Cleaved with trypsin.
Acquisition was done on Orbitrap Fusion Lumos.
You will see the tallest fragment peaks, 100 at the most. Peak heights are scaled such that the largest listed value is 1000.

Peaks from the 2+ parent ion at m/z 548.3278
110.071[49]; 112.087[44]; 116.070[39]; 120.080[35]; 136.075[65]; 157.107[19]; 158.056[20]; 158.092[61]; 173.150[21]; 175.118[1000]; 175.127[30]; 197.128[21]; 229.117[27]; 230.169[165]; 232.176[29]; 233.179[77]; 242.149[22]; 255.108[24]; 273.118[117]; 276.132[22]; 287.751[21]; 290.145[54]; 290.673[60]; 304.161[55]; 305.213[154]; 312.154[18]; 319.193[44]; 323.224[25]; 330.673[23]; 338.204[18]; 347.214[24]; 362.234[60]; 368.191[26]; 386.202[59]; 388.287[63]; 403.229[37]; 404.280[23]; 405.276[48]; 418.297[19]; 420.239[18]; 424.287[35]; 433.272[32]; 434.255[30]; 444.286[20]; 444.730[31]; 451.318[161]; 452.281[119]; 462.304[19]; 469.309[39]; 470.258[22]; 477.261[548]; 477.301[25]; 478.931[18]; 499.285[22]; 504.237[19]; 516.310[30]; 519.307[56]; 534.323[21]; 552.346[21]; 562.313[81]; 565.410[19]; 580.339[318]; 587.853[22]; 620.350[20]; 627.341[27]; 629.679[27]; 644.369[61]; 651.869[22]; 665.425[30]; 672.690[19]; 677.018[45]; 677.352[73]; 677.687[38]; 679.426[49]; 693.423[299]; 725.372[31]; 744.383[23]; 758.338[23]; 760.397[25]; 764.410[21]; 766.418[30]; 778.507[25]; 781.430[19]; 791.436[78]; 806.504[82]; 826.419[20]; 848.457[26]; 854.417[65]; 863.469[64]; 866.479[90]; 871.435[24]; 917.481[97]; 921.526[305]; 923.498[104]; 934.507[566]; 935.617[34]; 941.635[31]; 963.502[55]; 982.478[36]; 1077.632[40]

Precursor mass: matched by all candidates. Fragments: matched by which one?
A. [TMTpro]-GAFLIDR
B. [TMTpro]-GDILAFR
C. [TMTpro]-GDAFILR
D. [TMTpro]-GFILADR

Candidate A. For the b and y ions, the match counts are 10 for A, 4 for B, 4 for C and 5 for D.

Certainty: fairly high, 95%
Explained peaks:
112.087  imm(R-17)
120.080  imm(F)
157.107  y1-18
158.092  y1-17
175.118  y1
273.118  y2-17
290.145  y2
305.213  tag ion
362.234  b1
386.202  y3-17
403.229  y3
405.276  a2
433.272  b2
499.285  y4-17
516.310  y4
552.346  a3
580.339  b3
665.425  a4
693.423  b4
778.507  a5
806.504  b5
921.526  b6